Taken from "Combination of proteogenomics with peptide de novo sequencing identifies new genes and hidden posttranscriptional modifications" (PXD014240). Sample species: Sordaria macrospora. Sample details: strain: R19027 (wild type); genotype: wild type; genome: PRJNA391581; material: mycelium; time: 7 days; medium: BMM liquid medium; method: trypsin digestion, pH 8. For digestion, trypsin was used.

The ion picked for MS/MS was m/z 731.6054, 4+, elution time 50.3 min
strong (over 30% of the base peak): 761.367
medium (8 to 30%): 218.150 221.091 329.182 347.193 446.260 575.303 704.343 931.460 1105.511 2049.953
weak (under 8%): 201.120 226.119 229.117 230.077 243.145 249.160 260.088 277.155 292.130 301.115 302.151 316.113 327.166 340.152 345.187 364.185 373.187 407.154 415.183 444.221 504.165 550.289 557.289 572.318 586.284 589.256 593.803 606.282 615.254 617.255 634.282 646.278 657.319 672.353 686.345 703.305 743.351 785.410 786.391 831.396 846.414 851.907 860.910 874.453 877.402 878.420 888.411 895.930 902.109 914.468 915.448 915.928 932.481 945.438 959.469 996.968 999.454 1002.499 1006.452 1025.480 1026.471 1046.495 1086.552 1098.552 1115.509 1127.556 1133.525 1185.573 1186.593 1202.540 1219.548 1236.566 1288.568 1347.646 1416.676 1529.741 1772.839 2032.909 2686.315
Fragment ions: 201.120 (y2-NH3), 218.150 (y2), 221.091 (b2), 229.117 (internal EV), 230.077 (internal DN), 243.145 (internal NK), 260.088 (internal SDG), 292.130 (b3), 301.115 (internal ADN), 302.151 (internal PGF), 316.113 (internal GEE), 329.182 (y3-H2O), 347.193 (y3), 373.187 (internal PGFA), 407.154 (b4), 415.183 (internal GEEV), 444.221 (internal PGFAA), 446.260 (y4), 504.165 (b5-NH3), 557.289 (y5-H2O), 575.303 (y5), 606.282 (a6), 617.255 (b6-NH3), 634.282 (b6), 686.345 (y6-H2O), 704.343 (y6), 743.351 (y7-H2O), 761.367 (y7), 851.907 (b16-NH3++), 874.453 (y8), 877.402 (b8), 895.930 (b17++), 931.460 (y9), 959.469 (y19++), 996.968 (b19++), 1006.452 (b9), 1025.480 (b20++), 1046.495 (y10), 1105.511 (b10), 1115.509 (y11-H2O), 1133.525 (y11), 1202.540 (b11-NH3), 1219.548 (b11), 1347.646 (b12), 1772.839 (b17-H2O), 2032.909 (b20-NH3), 2049.953 (b20), 2686.315 (y26-NH3)
Possible sequences:
1) GYADNLKDEVNKPGFAASDGLGEEVEAK: firm, 99%
PTMs: none
Theoretical neutral mass: 2922.3883 Da
Bond coverage: 19 of 27
Source protein: Nucleoporin Nup54 alpha-helical domain-containing protein (SMACR_05996, A0A8S8ZXB0)
Position in protein: 253-280
Species: Sordaria macrospora
Measured neutral mass: 2922.392 Da
Stretches of unproven order: G1-Y2, N5-L6, K7-D8, P13-A17, A27-K28